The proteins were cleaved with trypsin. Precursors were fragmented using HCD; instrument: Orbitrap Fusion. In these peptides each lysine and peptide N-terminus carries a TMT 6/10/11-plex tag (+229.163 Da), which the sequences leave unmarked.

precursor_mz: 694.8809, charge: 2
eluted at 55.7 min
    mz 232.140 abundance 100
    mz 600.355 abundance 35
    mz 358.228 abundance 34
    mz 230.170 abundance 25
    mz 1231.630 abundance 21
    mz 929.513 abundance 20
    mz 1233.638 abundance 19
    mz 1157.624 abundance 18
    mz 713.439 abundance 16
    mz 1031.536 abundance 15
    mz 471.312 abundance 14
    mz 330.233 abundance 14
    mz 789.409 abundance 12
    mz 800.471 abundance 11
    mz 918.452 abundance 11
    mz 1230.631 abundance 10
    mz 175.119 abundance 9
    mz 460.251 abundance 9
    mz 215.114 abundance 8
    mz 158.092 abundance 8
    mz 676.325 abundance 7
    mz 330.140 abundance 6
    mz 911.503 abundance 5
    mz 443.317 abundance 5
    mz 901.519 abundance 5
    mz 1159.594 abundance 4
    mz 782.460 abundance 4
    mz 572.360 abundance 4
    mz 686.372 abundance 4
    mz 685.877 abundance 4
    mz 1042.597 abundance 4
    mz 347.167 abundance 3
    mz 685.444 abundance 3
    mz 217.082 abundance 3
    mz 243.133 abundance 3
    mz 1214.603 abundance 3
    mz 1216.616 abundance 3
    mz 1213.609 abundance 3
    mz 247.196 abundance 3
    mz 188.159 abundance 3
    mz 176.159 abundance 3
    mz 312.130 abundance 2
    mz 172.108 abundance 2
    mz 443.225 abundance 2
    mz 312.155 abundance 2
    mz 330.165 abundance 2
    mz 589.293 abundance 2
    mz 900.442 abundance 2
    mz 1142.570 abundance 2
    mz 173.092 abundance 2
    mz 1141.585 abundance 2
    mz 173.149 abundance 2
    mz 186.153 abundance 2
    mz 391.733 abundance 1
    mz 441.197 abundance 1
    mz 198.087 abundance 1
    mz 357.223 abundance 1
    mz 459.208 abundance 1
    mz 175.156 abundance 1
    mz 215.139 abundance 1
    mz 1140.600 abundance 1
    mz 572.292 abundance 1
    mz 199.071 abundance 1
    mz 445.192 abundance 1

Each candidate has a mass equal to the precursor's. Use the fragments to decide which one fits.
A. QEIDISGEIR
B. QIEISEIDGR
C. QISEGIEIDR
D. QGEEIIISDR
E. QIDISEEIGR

(B)

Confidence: very high
What each peak is: y1-NH3+ 158.092 | y1+ 175.119 | SE-H2O internal 199.071 | y2-NH3+ 215.114 | IE-CO internal 215.139 | SE internal 217.082 | intact tag 230.170 | y2+ 232.140 | IE internal 243.133 | EIS-H2O internal 312.155 | y3-NH3+ 330.140 | EIS internal 330.165 | a1+ 330.233 | y3+ 347.167 | b1+ 358.228 | y4-NH3+ 443.225 | a2+ 443.317 | SEID internal 445.192 | EISE internal 459.208 | y4+ 460.251 | b2+ 471.312 | a3+ 572.360 | y5+ 589.293 | b3+ 600.355 | y6+ 676.325 | a4+ 685.444 | prec-H2O++ 685.877 | prec-NH3++ 686.372 | b4+ 713.439 | b5-H2O+ 782.460 | y7+ 789.409 | b5+ 800.471 | y8-H2O+ 900.442 | a6+ 901.519 | b6-H2O+ 911.503 | y8+ 918.452 | b6+ 929.513 | y9+ 1031.536 | b7+ 1042.597 | b8-NH3+ 1140.600 | b8+ 1157.624